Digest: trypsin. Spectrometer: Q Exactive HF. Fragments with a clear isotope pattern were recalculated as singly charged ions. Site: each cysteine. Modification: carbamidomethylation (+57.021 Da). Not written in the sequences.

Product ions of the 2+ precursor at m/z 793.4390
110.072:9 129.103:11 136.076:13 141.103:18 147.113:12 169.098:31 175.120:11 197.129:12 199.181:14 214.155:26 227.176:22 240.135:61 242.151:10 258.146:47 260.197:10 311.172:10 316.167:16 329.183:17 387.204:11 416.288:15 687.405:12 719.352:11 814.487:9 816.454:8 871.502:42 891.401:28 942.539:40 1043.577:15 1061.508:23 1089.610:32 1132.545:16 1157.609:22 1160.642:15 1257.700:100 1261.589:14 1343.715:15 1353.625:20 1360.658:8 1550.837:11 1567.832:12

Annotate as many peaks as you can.
y1 +K	147.113
y2 +L	260.197
y4 +GV	416.288
y8	814.487
y9 +G	871.502
y10 +A	942.539
y11 +F	1089.610
y12 +A	1160.642
y13 +P	1257.700
b3 +GSI	258.146
b4 +A	329.183
y1-H2O	129.103
b3-H2O	240.135
b4-H2O	311.172
int. AP-CO	141.103
int. AP	169.098
int. PAF	316.167
int. APAF	387.204

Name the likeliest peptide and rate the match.
GSIAPAFAGGNNIGVLK [firm]

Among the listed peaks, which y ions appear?
y1, y2, y4, y8, y9, y10, y11, y12 and y13.

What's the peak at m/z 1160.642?
m/z 1160.642 is identified as y12, representing the last 12 residues (AFAGGNNIGVLK), charge 1+.